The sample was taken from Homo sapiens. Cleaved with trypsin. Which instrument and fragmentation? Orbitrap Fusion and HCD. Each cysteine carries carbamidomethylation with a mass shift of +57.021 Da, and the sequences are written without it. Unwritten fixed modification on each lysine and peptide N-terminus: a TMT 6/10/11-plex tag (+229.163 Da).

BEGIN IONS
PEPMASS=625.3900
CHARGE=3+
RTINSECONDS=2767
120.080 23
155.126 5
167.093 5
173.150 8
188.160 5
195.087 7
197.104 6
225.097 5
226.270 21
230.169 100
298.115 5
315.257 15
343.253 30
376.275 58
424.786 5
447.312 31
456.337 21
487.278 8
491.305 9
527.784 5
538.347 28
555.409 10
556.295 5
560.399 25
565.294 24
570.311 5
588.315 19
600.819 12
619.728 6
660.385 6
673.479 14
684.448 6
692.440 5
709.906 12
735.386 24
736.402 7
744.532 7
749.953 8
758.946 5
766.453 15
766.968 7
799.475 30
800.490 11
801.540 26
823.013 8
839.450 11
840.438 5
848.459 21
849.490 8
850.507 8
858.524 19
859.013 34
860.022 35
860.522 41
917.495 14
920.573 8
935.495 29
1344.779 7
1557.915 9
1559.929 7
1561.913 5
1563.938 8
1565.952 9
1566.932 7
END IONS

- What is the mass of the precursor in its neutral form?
  Taking the proton mass 1.00728 off the m/z and then multiplying by 3 gives 1873.148 Da.

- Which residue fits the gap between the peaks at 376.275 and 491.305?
  The step is 115.030; aspartate (D) has residue mass 115.027 and matches it.

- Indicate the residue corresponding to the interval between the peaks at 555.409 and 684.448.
  The gap comes to 129.039. The residue that fits is glutamate (E), residue mass 129.043.

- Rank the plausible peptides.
  - LLVEDINKDK	very strong

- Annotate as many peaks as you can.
  whole tag: 230.169
a1: 315.257
b1: 343.253
y1: 376.275
y3^2: 424.786
b2: 456.337
y2: 491.305
y5^2: 538.347
b3: 555.409
y7^2: 660.385
b4: 684.448
b8^2: 692.440
y8^2: 709.906
b9^2: 749.953
y9^2: 766.453
b5: 799.475